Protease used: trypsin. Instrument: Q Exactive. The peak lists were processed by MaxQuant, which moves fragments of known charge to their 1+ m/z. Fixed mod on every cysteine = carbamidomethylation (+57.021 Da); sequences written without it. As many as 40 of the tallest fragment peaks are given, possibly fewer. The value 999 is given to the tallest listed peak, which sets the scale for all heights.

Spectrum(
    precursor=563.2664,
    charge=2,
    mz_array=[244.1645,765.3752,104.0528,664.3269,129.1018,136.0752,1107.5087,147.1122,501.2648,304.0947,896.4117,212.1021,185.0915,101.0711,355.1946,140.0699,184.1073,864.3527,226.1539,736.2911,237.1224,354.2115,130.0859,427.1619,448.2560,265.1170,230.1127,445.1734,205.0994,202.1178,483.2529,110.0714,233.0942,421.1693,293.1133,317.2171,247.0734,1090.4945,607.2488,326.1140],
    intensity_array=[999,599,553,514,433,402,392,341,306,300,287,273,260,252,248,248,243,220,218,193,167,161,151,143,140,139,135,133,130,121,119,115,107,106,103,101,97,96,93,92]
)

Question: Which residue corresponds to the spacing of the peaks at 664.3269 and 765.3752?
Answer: The gap equals 101.0483 and corresponds to threonine (T), which has a residue mass of 101.0477.

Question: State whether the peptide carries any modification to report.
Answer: No.

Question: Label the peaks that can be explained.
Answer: y1 (147.1122) | y2 (244.1645) | y4 (501.2648) | y5 (664.3269) | y6 (765.3752) | y7 (896.4117) | b2 (230.1127) | y1-H2O (129.1018) | y1-NH3 (130.0859) | y2-H2O (226.1539) | y3-H2O (354.2115) | y3-NH3 (355.1946) | y4-H2O (483.2529) | b2-H2O (212.1021) | b4-NH3 (445.1734) | b5-H2O (607.2488) | b6-H2O (736.2911) | b7-H2O (864.3527) | a1 (101.0711) | a2 (202.1178) | int. TM-CO (205.0994) | int. TM (233.0942) | int. TY-CO (237.1224) | int. TY (265.1170) | int. YE (293.1133) | int. YEQ (421.1693) | imm. M (104.0528) | imm. Y (136.0752)

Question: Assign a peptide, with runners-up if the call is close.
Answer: QTMTYEQPK
Conf.: 0.99